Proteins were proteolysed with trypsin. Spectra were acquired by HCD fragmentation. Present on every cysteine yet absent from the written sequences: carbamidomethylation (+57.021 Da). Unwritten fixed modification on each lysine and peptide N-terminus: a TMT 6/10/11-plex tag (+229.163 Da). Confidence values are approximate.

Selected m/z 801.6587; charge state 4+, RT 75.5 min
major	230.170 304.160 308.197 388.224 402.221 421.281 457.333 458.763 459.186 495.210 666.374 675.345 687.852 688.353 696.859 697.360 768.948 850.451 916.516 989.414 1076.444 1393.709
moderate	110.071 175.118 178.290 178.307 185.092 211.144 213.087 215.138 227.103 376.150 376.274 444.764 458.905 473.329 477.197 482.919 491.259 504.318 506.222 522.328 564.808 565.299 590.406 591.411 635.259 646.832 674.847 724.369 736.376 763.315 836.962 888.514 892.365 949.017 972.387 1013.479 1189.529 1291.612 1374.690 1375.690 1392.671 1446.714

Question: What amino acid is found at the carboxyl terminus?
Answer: R, arginine.

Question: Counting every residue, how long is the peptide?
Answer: Its length is 26 residues.

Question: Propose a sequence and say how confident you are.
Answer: AHLDHIPDYTPPLLTTISPEQESDER - almost certain

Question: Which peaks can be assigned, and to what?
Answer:
m/z 1076.444: y9
m/z 688.353: b10-H2O++ iso1
m/z 989.414: y8
m/z 402.221: b5++
m/z 304.160: y2
m/z 687.852: b10-H2O++
m/z 916.516: b6
m/z 697.360: b10++ iso1
m/z 666.374: b4
m/z 696.859: b10++
m/z 308.197: int. PPL
m/z 458.763: b6++
m/z 850.451: b13++
m/z 421.281: int. PPLL
m/z 495.210: y8++
m/z 230.170: cleaved tag
m/z 175.118: y1
m/z 763.315: y6
m/z 1189.529: y10
m/z 1375.690: b10-H2O iso1
m/z 1374.690: b10-H2O
m/z 892.365: y7
m/z 736.376: b11-H2O++
m/z 564.808: b8++
m/z 185.092: int. SP
m/z 506.222: y4
m/z 110.071: Imm-H
m/z 227.103: int. PE
m/z 211.144: int. IP
m/z 972.387: y8-NH3
m/z 635.259: y5
m/z 213.087: int. PD
m/z 215.138: int. LT
m/z 376.150: int. PDY
m/z 522.328: int. PPLLT
m/z 477.197: int. PDYT

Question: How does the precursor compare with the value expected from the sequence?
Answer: +2.2 ppm, based on a calculated m/z of 801.6569.

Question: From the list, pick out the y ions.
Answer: y1, y2, y4, y5, y6, y7, y8, y9 and y10.